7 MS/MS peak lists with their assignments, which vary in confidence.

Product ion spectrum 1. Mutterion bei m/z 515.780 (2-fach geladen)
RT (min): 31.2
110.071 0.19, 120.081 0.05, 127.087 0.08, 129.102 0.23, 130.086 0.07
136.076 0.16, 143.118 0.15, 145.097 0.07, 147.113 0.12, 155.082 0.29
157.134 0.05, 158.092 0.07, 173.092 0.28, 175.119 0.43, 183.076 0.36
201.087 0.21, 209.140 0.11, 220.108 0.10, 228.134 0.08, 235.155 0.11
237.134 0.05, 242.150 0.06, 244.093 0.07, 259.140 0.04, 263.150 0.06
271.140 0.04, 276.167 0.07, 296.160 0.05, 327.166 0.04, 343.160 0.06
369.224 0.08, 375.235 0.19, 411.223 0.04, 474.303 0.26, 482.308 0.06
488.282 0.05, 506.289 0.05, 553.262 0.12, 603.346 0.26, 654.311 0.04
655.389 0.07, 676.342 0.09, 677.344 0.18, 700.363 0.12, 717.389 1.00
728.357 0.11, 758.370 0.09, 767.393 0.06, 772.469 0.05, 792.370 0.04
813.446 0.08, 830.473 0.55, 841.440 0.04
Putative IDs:
* [Acetyl]-SAINEVVTR 99%
Chemical formula: C43H75N13O16; Share of listed intensity explained: 57%; Source protein: Large ribosomal subunit protein eL31 (RPL31, P62899); Precursor neutral mass: 1029.545 Da; Residues the ladder does not order: S1-A2
Fragment annotation: {"y1-NH3+": 158.092, "a2+": 173.092, "y1+": 175.119, "b2-H2O+": 183.076, "b2+": 201.087, "int. IN": 228.134, "int. NE": 244.093, "y2-NH3+": 259.140, "y2+": 276.167, "b3-H2O+": 296.160, "int. NEV": 343.160, "y3+": 375.235, "y4+": 474.303, "y5+": 603.346, "y6-NH3+": 700.363, "y6+": 717.389, "y7-NH3+": 813.446, "y7+": 830.473}

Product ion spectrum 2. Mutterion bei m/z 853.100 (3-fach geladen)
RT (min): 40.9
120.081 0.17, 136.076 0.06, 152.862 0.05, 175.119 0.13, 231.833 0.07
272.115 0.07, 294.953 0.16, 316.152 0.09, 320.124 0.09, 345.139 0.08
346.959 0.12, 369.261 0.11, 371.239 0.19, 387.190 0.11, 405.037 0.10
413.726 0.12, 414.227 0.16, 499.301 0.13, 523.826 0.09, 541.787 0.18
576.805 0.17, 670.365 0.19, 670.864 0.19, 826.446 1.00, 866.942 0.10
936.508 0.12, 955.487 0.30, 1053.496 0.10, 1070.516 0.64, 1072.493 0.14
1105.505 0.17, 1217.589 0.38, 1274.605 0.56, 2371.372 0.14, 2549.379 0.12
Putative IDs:
* VLRPPGGGSNFSLGFDEPTEQPVR as its M+1 isotope 90%
Chemical formula: C113H174N32O36; Share of listed intensity explained: 73%; Source protein: Jupiter microtubule associated homolog 1 (JPT1, Q9UK76); Precursor neutral mass: 2556.278 Da (M+1 peak); Residues the ladder does not order: V1-R3, P4-F11, S12-L13, P18-E20, P22-V23
Fragment annotation: {"immonium F": 120.081, "y1+": 175.119, "int. GFD": 320.124, "b3+": 369.261, "y3+": 371.239, "y7++": 413.726, "y7++ isotope": 414.227, "y4+": 499.301, "b11++": 541.787, "b12-NH3++": 576.805, "b14++": 670.365, "b14++ isotope": 670.864, "y7+": 826.446, "y8+": 955.487, "y9-NH3+": 1053.496, "y9+": 1070.516, "y10+": 1217.589, "y11+": 1274.605}

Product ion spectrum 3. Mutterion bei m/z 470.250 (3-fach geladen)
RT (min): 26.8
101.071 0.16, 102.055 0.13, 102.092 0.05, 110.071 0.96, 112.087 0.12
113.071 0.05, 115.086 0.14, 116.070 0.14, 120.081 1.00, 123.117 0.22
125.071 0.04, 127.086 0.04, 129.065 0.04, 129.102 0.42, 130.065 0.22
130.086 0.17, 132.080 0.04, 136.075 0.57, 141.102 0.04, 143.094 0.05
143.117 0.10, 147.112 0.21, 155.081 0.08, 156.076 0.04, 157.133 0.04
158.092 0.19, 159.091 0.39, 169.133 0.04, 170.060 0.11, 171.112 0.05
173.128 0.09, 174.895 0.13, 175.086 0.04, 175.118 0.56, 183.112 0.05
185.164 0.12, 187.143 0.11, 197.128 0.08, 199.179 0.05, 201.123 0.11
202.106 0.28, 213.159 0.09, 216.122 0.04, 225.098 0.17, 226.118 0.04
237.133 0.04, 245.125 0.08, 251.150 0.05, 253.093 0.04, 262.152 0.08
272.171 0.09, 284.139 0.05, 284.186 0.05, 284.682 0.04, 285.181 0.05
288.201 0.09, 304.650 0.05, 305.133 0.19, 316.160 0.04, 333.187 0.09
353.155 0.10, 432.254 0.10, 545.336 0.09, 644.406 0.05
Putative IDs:
* HSQPWQ[Deamidated]VLVASR 60%
* HSQPWQVLVASR as its M+1 isotope 35%
* HSQ[Deamidated]PWQVLVASR 5%
Source protein: Prostate-specific antigen (KLK3, P07288); Precursor neutral mass: 1407.728 Da
Fragment annotation under the best match: {"immonium Q": 101.071, "immonium H": 110.071, "immonium R-NH3": 112.087, "y1-NH3+": 158.092, "immonium W": 159.091, "y1+": 175.118, "b2+": 225.098, "y2-NH3+": 245.125, "y2+": 262.152, "y3-NH3+": 316.160, "y3+": 333.187, "b3+": 353.155, "y4+": 432.254, "y5+": 545.336, "y6+": 644.406}

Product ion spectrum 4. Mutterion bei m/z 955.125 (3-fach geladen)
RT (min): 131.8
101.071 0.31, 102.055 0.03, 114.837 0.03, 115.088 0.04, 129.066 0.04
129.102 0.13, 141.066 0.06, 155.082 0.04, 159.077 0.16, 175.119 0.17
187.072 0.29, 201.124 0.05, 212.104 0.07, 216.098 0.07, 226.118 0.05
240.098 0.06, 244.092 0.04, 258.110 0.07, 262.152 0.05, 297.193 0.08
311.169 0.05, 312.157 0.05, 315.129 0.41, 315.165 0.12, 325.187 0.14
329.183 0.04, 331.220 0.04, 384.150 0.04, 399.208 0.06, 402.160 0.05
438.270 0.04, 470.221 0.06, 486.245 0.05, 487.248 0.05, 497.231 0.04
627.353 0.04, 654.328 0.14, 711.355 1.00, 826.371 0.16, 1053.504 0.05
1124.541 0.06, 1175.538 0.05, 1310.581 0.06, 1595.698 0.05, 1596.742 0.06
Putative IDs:
* GEQLSPGGLLC[Carbamidomethyl]GVGVEGEAVQN[Deamidated]GPASHSR 90%
Chemical formula: C118H191N37O44S; Share of listed intensity explained: 78%; Source protein: Raftlin (RFTN1, Q14699); Precursor neutral mass: 2862.353 Da; Residues the ladder does not order: G1-E2, L4-E18, V20-Q21, P24-A25
Fragment annotation: {"immonium Q": 101.071, "immonium E": 102.055, "int. PG": 155.082, "a2+": 159.077, "y1+": 175.119, "b2+": 187.072, "int. LS": 201.124, "int. PGG": 212.104, "int. QN[Deamidated]-CO": 216.098, "int. GPA": 226.118, "int. EQ-H2O": 240.098, "int. QN[Deamidated]": 244.092, "int. EQ": 258.110, "y2+": 262.152, "int. QLS-H2O": 311.169, "b3+": 315.129, "int. PGGL": 325.187, "int. QLS": 329.183, "y3+": 399.208, "int. PGGLL": 438.270, "y4+": 486.245, "b5-H2O+": 497.231, "y6+": 654.328, "y7+": 711.355, "y8+": 826.371, "y10+": 1053.504, "y11+": 1124.541}

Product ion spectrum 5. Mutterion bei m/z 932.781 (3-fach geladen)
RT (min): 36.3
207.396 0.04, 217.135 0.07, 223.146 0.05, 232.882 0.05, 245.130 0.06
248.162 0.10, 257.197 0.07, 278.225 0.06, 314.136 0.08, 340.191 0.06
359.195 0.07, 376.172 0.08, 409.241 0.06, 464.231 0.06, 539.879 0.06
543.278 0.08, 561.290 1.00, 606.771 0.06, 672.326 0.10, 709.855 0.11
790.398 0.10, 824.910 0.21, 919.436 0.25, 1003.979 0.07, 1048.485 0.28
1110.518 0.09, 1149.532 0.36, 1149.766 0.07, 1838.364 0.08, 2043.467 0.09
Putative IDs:
* KKKPFMLDEEGDTQTEETQPSETK 90%
Chemical formula: C118H190N30O46S; Share of listed intensity explained: 75%; Source protein: Eukaryotic translation initiation factor 2 subunit 2 (EIF2S2, P20042); Precursor neutral mass: 2795.321 Da; Residues the ladder does not order: K3-D12, T13-Q14, T18-Q19, S21-E22, T23-K24
Fragment annotation: {"int. PF-CO": 217.135, "int. PF": 245.130, "y2+": 248.162, "b2+": 257.197, "int. PSE": 314.136, "y3-H2O+": 359.195, "int. PFM": 376.172, "y4+": 464.231, "y5-H2O+": 543.278, "y5+": 561.290, "y6-NH3+": 672.326, "b12++": 709.855, "y7+": 790.398, "y8+": 919.436, "b17++": 1003.979, "y9+": 1048.485, "y10+": 1149.532}

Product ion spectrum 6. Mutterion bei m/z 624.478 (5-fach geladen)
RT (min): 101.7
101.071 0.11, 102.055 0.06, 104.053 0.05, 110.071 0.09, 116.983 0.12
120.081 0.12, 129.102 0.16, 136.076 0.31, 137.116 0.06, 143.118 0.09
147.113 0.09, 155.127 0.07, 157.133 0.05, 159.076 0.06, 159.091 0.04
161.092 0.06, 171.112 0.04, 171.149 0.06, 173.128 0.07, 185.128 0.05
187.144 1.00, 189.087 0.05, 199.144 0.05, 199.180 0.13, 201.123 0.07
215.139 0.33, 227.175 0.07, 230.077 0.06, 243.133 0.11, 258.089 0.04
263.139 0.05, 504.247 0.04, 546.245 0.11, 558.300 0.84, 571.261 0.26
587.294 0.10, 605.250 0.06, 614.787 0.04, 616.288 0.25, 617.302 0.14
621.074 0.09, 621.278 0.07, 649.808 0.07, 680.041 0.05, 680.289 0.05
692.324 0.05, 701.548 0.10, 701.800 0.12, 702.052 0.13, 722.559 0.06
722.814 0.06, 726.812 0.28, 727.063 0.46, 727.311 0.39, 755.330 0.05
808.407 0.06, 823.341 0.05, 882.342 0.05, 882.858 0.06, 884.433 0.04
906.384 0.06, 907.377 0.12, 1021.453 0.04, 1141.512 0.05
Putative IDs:
* TLTSGGHAEHEGKPYC[Carbamidomethyl]N[Deamidated]HPC[Carbamidomethyl]YAAMFGPK 60%
* something unlisted 40%
Precursor neutral mass: 3117.354 Da
Fragment annotation: {"immonium E": 102.055, "immonium M": 104.053, "immonium H": 110.071, "immonium F": 120.081, "y1-H2O+": 129.102, "immonium Y": 136.076, "y1+": 147.113, "a2+": 187.144, "b2+": 215.139, "y10++": 571.261, "y15+++": 605.250, "p-NH3^5": 621.074, "p-NH3^5 isotope": 621.278, "y8+": 884.433, "y15++": 907.377, "y10+": 1141.512}

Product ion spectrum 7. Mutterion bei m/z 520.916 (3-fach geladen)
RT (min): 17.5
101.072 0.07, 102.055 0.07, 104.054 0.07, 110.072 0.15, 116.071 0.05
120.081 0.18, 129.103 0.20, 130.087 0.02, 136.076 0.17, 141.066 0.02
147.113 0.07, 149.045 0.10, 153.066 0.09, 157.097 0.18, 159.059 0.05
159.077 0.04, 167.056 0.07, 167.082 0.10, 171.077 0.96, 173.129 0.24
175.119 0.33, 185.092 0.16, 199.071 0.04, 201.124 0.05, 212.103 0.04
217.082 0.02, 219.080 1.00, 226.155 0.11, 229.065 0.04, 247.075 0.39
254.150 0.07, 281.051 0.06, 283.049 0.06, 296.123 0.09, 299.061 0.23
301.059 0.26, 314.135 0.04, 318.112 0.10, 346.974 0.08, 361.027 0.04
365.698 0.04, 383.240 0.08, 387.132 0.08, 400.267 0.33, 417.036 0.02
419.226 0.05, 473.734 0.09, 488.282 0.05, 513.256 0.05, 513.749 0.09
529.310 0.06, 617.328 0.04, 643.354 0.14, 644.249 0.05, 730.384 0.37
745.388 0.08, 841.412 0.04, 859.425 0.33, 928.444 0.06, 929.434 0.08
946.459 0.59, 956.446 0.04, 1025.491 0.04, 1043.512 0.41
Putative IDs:
* DMASLPSESNEPKR 99%
Chemical formula: C63H105N19O25S; Share of listed intensity explained: 64%; Source protein: SEC23-interacting protein (SEC23IP, Q9Y6Y8); Precursor neutral mass: 1559.726 Da; Residues the ladder does not order: D1-M2, S4-L5, P12-K13
Fragment annotation: {"immonium E": 102.055, "immonium M": 104.054, "int. AS-H2O": 141.066, "int. PS-CO": 157.097, "int. AS": 159.077, "int. PS-H2O": 167.082, "int. SL-CO": 173.129, "y1+": 175.119, "int. PS": 185.092, "int. SE-H2O": 199.071, "int. SL": 201.124, "int. SE": 217.082, "a2+": 219.080, "int. PK": 226.155, "b2-H2O+": 229.065, "b2+": 247.075, "int. PSE-H2O": 296.123, "int. PSE": 314.135, "b3+": 318.112, "y6++": 365.698, "y3-NH3+": 383.240, "b4-H2O+": 387.132, "y3+": 400.267, "y8++": 473.734, "y9-H2O++": 513.256, "y9-NH3++": 513.749, "y4+": 529.310, "y5+": 643.354, "int. PSESNE": 644.249, "y6+": 730.384, "y7-H2O+": 841.412, "y7+": 859.425, "y8-H2O+": 928.444, "y8-NH3+": 929.434, "y8+": 946.459, "y9+": 1043.512}

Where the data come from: The origin of the sample is Homo sapiens. Digested with trypsin. The spectra were recorded with HCD fragmentation.